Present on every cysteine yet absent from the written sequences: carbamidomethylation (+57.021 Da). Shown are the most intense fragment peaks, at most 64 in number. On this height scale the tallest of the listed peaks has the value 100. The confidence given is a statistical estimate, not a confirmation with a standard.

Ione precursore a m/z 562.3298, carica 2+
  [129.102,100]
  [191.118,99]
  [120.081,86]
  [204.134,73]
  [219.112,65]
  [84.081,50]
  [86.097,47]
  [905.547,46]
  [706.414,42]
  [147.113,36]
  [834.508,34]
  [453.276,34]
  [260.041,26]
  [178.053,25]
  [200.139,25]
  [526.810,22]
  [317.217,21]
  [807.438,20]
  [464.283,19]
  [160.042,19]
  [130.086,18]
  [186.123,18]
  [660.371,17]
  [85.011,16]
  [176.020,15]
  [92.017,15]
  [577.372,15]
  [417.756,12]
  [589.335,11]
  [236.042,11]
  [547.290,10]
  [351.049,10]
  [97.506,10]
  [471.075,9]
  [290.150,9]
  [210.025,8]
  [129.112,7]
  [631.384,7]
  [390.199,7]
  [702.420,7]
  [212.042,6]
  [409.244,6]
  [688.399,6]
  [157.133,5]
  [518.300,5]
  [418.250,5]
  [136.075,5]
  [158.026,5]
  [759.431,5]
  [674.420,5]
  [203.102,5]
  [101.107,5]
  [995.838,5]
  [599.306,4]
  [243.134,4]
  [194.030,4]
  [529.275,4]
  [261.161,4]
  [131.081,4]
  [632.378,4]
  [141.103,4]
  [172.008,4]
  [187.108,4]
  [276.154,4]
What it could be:
1. AFAKELFLGK, 0.99
Mods: none | Elemental formula: C55H86N12O13 | Precursor mass error: +1.2 ppm | Intensity explained: 78% | Bonds covered: 9 of 9 | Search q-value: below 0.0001 | Source protein: Complex I assembly factor ACAD9, mitochondrial (ACAD9, Q9H845) | Location: 38-47 | Observed mass: 1122.645 Da
Fragment matches:
  [129.102,100] (y1-H2O)
  [191.118,99] (a2)
  [120.081,86] (immonium F)
  [204.134,73] (y2)
  [219.112,65] (b2)
  [84.081,50] (immonium K-NH3)
  [86.097,47] (immonium L/I)
  [905.547,46] (y8)
  [706.414,42] (y6)
  [147.113,36] (y1)
  [834.508,34] (y7)
  [453.276,34] (y8²⁺)
  [260.041,26] (?)
  [178.053,25] (?)
  [200.139,25] (internal-AK)
  [526.810,22] (y9²⁺)
  [317.217,21] (y3)
  [807.438,20] (b7)
  [464.283,19] (y4)
  [160.042,19] (?)
  [130.086,18] (y1-NH3)
  [186.123,18] (y2-H2O)
  [660.371,17] (b6)
  [85.011,16] (?)
  [176.020,15] (?)
  [92.017,15] (?)
  [577.372,15] (y5)
  [417.756,12] (y7²⁺)
  [589.335,11] (?)
  [236.042,11] (?)
  [547.290,10] (b5)
  [351.049,10] (?)
  [97.506,10] (?)
  [471.075,9] (?)
  [290.150,9] (b3)
  [210.025,8] (?)
  [129.112,7] (?)
  [631.384,7] (?)
  [390.199,7] (internal-ELF)
  [702.420,7] (?)
  [212.042,6] (?)
  [409.244,6] (y7-NH3²⁺)
  [688.399,6] (y6-H2O)
  [157.133,5] (?)
  [518.300,5] (y9-NH3²⁺)
  [418.250,5] (?)
  [136.075,5] (?)
  [158.026,5] (?)
  [759.431,5] (?)
  [674.420,5] (?)
  [203.102,5] (?)
  [101.107,5] (immonium K)
  [995.838,5] (?)
  [599.306,4] (?)
  [243.134,4] (internal-EL)
  [194.030,4] (?)
  [529.275,4] (b5-H2O)
  [261.161,4] (internal-LF)
  [131.081,4] (?)
  [632.378,4] (a6)
  [141.103,4] (?)
  [172.008,4] (?)
  [187.108,4] (y2-NH3)
  [276.154,4] (?)

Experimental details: The study covers Homo sapiens and Mus musculus. Proteins were proteolysed with trypsin. Analysis was carried out on Q Exactive.